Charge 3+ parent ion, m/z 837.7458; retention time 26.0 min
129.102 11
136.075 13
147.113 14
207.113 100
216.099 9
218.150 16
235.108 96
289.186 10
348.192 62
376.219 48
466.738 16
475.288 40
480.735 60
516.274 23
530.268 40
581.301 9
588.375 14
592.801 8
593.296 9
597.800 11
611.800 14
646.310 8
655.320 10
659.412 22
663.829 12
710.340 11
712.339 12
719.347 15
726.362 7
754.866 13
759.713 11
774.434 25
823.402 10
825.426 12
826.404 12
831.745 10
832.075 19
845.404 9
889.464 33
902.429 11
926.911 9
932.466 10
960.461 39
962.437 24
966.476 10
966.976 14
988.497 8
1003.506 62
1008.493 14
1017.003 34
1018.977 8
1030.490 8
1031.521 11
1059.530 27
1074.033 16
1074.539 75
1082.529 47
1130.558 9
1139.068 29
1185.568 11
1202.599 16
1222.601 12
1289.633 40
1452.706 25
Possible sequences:
  SFLMTKDHVYSQANDDAIVSAAK	0.99
PTMs: none; Chemical formula: C109H171N29O37S; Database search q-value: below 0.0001; Protein: DNA helicase RecQ (Celly_0030, F0RFC3); Residues: 510-532; Taxon: Cellulophaga lytica; Measured neutral mass: 2510.216 Da
Ion assignments:
- 129.102: y1-H2O
- 136.075: immonium Y
- 147.113: y1
- 207.113: a2
- 216.099: internal-SQ
- 218.150: y2
- 235.108: b2
- 289.186: y3
- 348.192: b3
- 376.219: y4
- 475.288: y5
- 480.735: b8^2
- 530.268: b9^2
- 588.375: y6
- 592.801: y12-H2O^2
- 593.296: y12-NH3^2
- 611.800: b10^2
- 646.310: b11-H2O^2
- 655.320: b11^2
- 659.412: y7
- 710.340: b12-H2O^2
- 719.347: b12^2
- 754.866: b13^2
- 759.713: y21^3
- 774.434: y8
- 823.402: b7
- 831.745: precursor-H2O^3
- 832.075: precursor-NH3^3
- 889.464: y9
- 902.429: y17^2
- 926.911: b16^2
- 932.466: a8
- 960.461: b8
- 962.437: b17^2
- 966.476: y18^2
- 966.976: y18^2 iso1
- 1003.506: y10
- 1008.493: y19-NH3^2
- 1017.003: y19^2
- 1018.977: b18^2
- 1059.530: b9
- 1074.539: y11
- 1082.529: y20^2
- 1130.558: y21-NH3^2
- 1139.068: y21^2
- 1185.568: y12-NH3
- 1202.599: y12
- 1222.601: b10
- 1289.633: y13
- 1452.706: y14

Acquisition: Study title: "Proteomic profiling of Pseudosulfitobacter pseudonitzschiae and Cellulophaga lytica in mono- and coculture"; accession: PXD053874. Species in the dataset: Cellulophaga lytica and Pseudosulfitobacter pseudonitzschiae. Experimental condition: material: cells from agar colonies; medium: RMAR agar (1.2% agar). enzyme=trypsin. For these measurements the instrument was Orbitrap Exploris 480 and fragmentation was done by HCD.